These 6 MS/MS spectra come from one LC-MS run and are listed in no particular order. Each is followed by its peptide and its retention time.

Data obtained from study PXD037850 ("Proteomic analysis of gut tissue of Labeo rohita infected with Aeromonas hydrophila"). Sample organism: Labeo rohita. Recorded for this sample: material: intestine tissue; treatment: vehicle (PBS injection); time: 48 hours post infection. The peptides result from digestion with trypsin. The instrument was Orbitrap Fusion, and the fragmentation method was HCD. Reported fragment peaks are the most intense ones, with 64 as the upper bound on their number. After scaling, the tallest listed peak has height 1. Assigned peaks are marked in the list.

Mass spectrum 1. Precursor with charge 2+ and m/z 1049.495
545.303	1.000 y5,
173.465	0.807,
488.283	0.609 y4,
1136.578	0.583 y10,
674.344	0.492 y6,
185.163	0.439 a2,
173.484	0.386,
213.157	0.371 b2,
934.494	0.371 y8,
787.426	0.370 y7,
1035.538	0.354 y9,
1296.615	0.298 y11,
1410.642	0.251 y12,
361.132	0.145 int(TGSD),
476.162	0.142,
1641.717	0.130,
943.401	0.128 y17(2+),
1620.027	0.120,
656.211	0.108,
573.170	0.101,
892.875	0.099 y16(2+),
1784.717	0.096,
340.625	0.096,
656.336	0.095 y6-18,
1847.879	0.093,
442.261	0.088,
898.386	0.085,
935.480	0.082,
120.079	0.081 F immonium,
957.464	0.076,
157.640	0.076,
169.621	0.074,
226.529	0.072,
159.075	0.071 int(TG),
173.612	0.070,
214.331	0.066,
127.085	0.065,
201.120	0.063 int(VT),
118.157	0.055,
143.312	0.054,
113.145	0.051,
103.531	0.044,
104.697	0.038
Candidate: LVTGSDDNC(+57.02)TTFLEGPPFK
Match confidence: very high
RT (min): 79.7

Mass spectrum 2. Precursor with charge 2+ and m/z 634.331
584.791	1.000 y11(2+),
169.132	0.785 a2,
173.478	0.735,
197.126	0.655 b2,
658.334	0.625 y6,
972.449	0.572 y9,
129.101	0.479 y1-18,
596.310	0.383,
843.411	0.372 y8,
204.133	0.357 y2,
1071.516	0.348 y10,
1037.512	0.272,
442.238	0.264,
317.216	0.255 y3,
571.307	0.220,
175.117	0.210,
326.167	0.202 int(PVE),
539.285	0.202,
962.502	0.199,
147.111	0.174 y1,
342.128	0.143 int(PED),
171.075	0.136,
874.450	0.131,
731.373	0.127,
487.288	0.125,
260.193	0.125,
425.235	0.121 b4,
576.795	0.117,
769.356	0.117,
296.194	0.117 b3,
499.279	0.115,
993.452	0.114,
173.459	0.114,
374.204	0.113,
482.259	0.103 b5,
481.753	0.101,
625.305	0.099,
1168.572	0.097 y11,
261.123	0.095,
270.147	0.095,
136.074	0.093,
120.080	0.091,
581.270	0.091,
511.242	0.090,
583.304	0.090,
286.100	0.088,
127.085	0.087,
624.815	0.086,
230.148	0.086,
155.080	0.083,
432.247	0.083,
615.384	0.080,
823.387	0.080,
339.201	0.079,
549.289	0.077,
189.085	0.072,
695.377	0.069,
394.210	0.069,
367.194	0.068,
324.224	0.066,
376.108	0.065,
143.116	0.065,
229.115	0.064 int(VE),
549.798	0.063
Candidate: VPVEGQPEDIGK
Match confidence: very high
RT (min): 41.0

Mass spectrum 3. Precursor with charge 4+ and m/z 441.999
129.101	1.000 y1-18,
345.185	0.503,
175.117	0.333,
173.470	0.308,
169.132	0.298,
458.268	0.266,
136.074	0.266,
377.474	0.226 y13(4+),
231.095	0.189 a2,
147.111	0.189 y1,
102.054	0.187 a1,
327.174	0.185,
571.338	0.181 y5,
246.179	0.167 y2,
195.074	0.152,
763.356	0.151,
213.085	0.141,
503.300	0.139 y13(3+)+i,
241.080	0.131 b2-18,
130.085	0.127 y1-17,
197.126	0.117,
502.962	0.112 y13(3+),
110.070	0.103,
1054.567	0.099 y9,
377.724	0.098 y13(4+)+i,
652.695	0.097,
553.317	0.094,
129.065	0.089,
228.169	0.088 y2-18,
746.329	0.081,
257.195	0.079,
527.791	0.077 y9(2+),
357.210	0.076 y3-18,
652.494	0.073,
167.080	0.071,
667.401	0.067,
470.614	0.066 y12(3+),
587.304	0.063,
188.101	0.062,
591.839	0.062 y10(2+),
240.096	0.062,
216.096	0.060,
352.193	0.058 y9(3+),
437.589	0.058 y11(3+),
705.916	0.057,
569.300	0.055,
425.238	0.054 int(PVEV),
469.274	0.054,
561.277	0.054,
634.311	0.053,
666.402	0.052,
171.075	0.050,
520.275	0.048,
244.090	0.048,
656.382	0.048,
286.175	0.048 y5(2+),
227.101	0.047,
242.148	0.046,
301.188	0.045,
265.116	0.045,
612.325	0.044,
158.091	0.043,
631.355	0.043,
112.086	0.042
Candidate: EEPVKKPEEKPVEVK
Match confidence: very high
RT (min): 23.9

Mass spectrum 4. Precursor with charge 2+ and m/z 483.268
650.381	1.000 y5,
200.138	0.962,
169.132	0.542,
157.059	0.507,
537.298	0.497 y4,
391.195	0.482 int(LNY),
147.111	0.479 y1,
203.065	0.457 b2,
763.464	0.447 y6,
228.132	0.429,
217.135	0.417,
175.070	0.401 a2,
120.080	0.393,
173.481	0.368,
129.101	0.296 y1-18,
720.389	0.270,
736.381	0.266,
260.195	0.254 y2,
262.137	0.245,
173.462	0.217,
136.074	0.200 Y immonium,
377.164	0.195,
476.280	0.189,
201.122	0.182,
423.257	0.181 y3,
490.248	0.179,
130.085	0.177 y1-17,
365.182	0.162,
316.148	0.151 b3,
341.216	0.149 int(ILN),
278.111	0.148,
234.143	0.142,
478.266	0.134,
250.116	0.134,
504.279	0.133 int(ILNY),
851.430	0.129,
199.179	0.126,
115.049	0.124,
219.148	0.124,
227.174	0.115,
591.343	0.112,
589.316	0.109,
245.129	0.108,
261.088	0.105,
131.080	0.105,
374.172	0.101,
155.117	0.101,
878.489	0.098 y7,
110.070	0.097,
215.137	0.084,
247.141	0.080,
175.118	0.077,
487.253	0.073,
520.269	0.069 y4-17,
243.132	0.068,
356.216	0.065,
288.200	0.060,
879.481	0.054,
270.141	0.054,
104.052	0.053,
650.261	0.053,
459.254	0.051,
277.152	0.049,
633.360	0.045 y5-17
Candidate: SDILNYIK
Match confidence: very high
Likely also present: LMEILMSK (2+), giving y2 234.143, b2 245.129, y3 365.182, b3 374.172, y4 478.266, b4 487.253, y6 720.389, y7 851.430
RT (min): 65.4

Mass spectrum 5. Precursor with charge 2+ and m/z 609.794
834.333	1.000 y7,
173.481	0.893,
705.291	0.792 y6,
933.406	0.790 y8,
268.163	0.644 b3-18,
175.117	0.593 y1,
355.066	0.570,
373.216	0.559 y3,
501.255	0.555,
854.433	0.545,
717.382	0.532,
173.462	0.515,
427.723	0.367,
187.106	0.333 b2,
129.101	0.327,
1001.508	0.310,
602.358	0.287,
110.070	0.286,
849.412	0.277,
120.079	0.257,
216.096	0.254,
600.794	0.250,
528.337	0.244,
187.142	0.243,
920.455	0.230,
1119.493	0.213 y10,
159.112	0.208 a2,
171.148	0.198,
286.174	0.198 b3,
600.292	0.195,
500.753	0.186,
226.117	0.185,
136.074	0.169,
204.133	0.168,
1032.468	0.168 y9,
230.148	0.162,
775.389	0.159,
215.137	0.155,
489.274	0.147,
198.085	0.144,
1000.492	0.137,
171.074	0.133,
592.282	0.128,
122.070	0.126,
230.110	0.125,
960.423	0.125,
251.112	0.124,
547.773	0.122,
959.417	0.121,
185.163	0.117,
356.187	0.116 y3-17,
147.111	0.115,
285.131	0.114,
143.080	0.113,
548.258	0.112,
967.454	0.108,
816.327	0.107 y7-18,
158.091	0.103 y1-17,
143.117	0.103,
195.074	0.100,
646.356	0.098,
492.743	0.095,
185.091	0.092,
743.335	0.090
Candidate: VSVVEGC(+57.02)DPTR
Match confidence: very high
Likely also present: NTFHDLSVQR (2+), giving b2 216.096, y4 489.274, y5 602.358, y6 717.382, y8 1001.508
RT (min): 38.1

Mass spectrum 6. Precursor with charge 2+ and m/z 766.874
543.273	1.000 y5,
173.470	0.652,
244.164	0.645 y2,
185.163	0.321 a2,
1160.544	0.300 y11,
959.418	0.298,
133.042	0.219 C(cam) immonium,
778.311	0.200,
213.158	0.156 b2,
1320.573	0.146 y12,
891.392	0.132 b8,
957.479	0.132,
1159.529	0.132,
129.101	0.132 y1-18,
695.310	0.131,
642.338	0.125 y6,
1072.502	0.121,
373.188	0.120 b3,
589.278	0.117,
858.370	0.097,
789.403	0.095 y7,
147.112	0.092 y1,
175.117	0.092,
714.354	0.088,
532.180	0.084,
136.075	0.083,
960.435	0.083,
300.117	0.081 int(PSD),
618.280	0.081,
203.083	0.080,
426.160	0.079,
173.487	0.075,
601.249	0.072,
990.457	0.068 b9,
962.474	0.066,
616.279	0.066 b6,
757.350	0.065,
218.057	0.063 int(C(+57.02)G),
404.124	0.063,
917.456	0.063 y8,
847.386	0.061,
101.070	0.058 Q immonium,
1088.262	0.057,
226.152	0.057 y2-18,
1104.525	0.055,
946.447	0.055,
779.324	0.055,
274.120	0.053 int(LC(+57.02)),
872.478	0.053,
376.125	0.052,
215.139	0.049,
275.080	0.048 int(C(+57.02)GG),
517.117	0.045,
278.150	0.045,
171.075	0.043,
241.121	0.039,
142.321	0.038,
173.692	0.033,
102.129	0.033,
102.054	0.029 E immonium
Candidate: VLC(+57.02)GGEQFVPSDPK
Match confidence: very high
RT (min): 54.7